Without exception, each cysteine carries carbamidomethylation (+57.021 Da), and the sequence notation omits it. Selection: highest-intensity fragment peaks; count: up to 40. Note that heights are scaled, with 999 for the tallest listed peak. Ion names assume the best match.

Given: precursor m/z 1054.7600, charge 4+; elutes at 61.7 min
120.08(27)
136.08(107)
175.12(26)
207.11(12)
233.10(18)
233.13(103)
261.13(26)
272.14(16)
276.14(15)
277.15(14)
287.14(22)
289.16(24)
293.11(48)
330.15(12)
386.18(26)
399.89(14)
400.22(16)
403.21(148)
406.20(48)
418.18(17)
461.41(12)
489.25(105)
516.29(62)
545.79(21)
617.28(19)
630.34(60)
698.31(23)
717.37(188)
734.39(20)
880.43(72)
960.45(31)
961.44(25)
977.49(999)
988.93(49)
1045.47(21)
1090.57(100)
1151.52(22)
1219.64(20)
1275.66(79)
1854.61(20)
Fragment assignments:
120.08 F immonium
136.08 Y immonium
175.12 y1
233.10 internal MT
233.13 internal PY-CO
261.13 internal PY
272.14 y2-NH3
276.14 internal FQ
277.15 internal LY
287.14 internal TGQ
289.16 y2
293.11 internal YE
386.18 y3-NH3
400.22 internal TGQL
403.21 y3
406.20 internal LYE
418.18 internal MTGQ
489.25 y8++
516.29 y4
545.79 y9++
617.28 b5
630.34 y5
717.37 y6
880.43 y7
960.45 y8-NH3
961.44 b16++
977.49 y8
1090.57 y9
1275.66 y11
Best hit: MQDKNPYSFQSDVYAFGIVLYELMTGQLPYSNINNR (probable, 90%)
Molecular formula: C190H283N47O58S2
Calculated monoisotopic mass: 4215.0082 Da
Mass error: +0.6 ppm
Share of listed intensity explained: 92%
Protein match: Serine/threonine-protein kinase B-raf (BRAF, P15056)
Taxon: Homo sapiens
Neutral mass: 4215.011 Da

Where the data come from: Material from Homo sapiens was analysed. The digesting enzyme was trypsin. Ion dissociation was performed by HCD.